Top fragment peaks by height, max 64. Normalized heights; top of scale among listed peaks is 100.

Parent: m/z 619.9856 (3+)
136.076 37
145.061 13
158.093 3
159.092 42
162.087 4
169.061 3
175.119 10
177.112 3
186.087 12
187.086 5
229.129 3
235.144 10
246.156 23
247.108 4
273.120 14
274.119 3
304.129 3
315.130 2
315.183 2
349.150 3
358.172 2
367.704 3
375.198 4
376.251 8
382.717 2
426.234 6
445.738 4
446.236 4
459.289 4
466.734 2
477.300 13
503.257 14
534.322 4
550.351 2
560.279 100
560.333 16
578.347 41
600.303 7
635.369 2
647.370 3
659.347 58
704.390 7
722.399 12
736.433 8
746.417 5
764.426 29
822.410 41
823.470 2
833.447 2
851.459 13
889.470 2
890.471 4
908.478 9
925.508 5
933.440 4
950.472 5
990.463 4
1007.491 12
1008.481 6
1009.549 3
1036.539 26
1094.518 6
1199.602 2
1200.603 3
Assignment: (tmtpro)-ATTWSGQYVGGAEAR (confidence 99%)
Modified residues: a TMTpro tag on the N-terminus | Formula: C75[13C]7H125N21[15N]2O26 | Theoretical neutral mass: 1856.9342 Da | Matched intensity: 85% | Bond coverage: 14 of 14 | Precursor neutral mass: 1856.935 Da | Specificity: one end was not made by the enzyme | Order not fixed by the main ion series: none
Annotated peaks:
mz,ion
136.076,imm. Y
145.061,int SG
158.093,y1-NH3+
159.092,imm. W
175.119,y1+
186.087,int GQ
229.129,y2-NH3+
246.156,y2+
273.120,int SGQ
274.119,int WS
315.130,int GGAE
349.150,int GQY
358.172,y3-NH3+
375.198,y3+
376.251,b1+
446.236,y4+
459.289,b2-H2O+
466.734,y9-H2O++
477.300,b2+
503.257,y5+
550.351,a3+
560.279,y6+
560.333,b3-H2O+
578.347,b3+
659.347,y7+
736.433,a4+
746.417,b4-H2O+
764.426,b4+
822.410,y8+
833.447,b5-H2O+
851.459,b5+
890.471,b6-H2O+
908.478,b6+
933.440,y9-NH3+
950.472,y9+
990.463,y10-NH3+
1007.491,y10+
1036.539,b7+
1094.518,y11+
1199.602,b8+
1200.603,b8+ isotope

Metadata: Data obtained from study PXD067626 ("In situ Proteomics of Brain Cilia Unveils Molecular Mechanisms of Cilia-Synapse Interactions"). The sample is from Mus musculus. Protease: trypsin. Fragmentation = HCD.